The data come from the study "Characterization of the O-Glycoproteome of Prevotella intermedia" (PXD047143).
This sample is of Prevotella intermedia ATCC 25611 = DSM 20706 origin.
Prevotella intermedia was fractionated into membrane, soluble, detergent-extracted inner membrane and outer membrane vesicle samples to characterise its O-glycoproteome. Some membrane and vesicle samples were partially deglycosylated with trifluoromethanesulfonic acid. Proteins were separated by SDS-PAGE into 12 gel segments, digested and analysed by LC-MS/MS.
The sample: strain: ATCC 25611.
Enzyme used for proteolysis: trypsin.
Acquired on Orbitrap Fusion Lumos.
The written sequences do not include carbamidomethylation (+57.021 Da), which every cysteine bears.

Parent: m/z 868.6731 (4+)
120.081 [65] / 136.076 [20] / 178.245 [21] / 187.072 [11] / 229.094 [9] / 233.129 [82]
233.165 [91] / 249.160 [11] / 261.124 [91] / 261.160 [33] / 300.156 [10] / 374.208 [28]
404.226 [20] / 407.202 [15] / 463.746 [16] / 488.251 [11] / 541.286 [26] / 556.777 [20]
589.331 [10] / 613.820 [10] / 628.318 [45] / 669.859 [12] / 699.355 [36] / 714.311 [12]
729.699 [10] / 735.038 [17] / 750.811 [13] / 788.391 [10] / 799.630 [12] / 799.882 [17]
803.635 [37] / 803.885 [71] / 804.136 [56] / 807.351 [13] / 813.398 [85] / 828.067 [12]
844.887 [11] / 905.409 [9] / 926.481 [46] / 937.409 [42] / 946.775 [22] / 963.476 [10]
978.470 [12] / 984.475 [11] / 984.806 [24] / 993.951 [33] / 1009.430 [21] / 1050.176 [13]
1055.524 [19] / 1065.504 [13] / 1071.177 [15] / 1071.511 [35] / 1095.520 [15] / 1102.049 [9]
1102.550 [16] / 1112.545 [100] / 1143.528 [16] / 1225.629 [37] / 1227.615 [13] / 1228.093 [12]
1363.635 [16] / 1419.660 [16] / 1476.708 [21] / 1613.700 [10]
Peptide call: FLPYINNEYDFRDM(ox)LGELLGELNASHTGAR
Confidence: highly likely, 90%
Alternatives: none in contention
Molecular formula: C154H231N41O49S; Monoisotopic mass: 3470.6565 Da; Error: +2.0 ppm; Matched intensity: 78%; Bond coverage: 14 of 29; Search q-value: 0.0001
Annotated peaks:
- y4, 404.226
- y5, 541.286
- y6, 628.318
- y7, 699.355
- y8, 813.398
- y8^2, 407.202
- y9, 926.481
- y9^2, 463.746
- y10, 1055.524
- y11, 1112.545
- y11^2, 556.777
- y12, 1225.629
- y13^2, 669.859
- y20^2, 1102.049
- y20^3, 735.038
- y25^2, 1419.660
- y25^3, 946.775
- y26^3, 984.475
- y28^3, 1071.177
- y28^4, 803.635
- b2, 261.160
- y11-NH3, 1095.520
- b16-H2O^2, 993.951
- a2, 233.165
- int. GE, 187.072
- int. NN, 229.094
- int. PY-CO, 233.129
- int. PY, 261.124
- int. LGE, 300.156
- int. LPY, 374.208
- int. PYIN, 488.251
- imm. F, 120.081
- imm. Y, 136.076
- y28^4 M+1, 803.885
- y28^4 M+2, 804.136
- y26^3 M+1, 984.806
- y28^3 M+1, 1071.511
- y20^2 M+1, 1102.550